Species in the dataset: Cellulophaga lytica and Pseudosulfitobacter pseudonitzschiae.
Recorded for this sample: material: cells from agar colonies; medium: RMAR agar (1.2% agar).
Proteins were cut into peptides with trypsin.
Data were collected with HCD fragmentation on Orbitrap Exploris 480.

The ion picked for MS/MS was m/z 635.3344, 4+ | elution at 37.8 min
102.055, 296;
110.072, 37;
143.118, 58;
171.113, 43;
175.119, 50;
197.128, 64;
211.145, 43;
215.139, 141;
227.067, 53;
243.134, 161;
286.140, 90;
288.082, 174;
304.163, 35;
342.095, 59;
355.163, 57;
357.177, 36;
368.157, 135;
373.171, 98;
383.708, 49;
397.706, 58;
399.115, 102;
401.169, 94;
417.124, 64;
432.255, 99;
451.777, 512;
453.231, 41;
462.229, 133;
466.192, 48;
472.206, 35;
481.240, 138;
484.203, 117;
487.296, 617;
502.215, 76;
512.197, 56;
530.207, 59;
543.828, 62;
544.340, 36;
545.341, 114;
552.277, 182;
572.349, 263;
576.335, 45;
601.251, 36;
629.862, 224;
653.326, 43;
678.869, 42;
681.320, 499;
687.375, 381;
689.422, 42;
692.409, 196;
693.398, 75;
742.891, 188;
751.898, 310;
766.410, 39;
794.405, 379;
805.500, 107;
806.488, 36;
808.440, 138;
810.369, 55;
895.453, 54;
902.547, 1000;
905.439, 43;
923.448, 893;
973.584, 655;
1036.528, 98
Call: TEHLAELEIEDDGIAPLFIKER
Reliability: secure, 99%
Modified residues: none
Elemental formula: C113H180N28O38
Calculated mass: 2537.3013 Da
Precursor mass error: +2.8 ppm
Share of listed intensity explained: 87%
Backbone bonds with an ion: 18 of 21
Interpreted peaks:
m/z 102.055: immonium E
m/z 110.072: immonium H
m/z 143.118: int(GI-CO)
m/z 171.113: int(GI)
m/z 175.119: y1
m/z 211.145: int(PL)
m/z 215.139: int(EL-CO)
m/z 243.134: int(EL)
m/z 286.140: int(DGI)
m/z 288.082: int(DDG)
m/z 304.163: y2
m/z 357.177: int(DGIA)
m/z 368.157: b3
m/z 397.706: b7++
m/z 401.169: int(DDGI)
m/z 417.124: int(EDDG)
m/z 432.255: y3
m/z 451.777: y7++
m/z 462.229: b8++
m/z 481.240: b4
m/z 487.296: y8++
m/z 545.341: y4
m/z 552.277: b5
m/z 572.349: y10++
m/z 629.862: y11++
m/z 653.326: a6
m/z 678.869: y12-NH3++
m/z 681.320: b6
m/z 687.375: y12++
m/z 692.409: y5
m/z 742.891: y13-H2O++
m/z 751.898: y13++
m/z 766.410: a7
m/z 794.405: b7
m/z 805.500: y6
m/z 808.440: y14++
m/z 895.453: a8
m/z 902.547: y7
m/z 905.439: b8-H2O
m/z 923.448: b8
m/z 973.584: y8
m/z 1036.528: b9